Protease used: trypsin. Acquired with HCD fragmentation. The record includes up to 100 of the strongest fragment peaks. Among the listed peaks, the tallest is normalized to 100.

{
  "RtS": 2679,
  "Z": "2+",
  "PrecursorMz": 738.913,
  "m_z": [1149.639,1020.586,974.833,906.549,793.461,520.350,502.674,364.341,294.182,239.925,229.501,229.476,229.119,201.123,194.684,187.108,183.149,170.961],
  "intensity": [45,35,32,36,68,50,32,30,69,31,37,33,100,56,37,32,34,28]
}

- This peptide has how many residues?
  Number of residues: 12.

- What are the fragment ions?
  294.182 -> y2 +FK; 520.350 -> y4 +LL; 793.461 -> y6 +C[+57.0215]I; 906.549 -> y7 +I; 1020.586 -> y8 +N; 1149.639 -> y9 +E; 229.119 -> b2 +LD; 201.123 -> a2

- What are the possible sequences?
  {"LDVENIC[+57.0215]ILLFK": "99%"}

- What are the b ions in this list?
  b2.